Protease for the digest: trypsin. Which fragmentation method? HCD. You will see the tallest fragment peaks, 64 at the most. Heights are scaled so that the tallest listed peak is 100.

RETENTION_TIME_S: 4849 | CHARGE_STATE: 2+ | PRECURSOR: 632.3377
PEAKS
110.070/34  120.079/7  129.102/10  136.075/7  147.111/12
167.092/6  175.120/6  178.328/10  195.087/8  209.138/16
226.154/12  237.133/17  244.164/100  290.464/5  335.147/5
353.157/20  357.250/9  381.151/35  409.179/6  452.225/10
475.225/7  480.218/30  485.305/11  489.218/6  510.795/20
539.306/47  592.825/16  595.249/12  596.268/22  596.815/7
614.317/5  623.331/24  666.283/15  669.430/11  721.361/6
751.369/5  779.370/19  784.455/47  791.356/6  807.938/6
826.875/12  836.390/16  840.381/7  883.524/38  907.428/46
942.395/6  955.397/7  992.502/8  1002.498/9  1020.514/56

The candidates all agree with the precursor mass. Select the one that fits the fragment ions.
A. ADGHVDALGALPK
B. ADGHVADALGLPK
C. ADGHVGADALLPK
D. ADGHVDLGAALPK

Select A (ADGHVDALGALPK).

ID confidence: 99%
What each peak is:
110.070: imm. H
129.102: y1-H2O
147.111: y1
167.092: internal GH-CO
195.087: internal GH
209.138: internal HV-CO
226.154: y2-H2O
237.133: internal HV
244.164: y2
353.157: a4
357.250: y3
381.151: b4
452.225: a5
480.218: b5
485.305: y5
510.795: y10^2
539.306: y11^2
595.249: b6
596.815: y12^2
623.331: p-H2O^2
666.283: b7
669.430: y7
751.369: a8
779.370: b8
784.455: y8
836.390: b9
883.524: y9
907.428: b10
1002.498: b11-H2O
1020.514: b11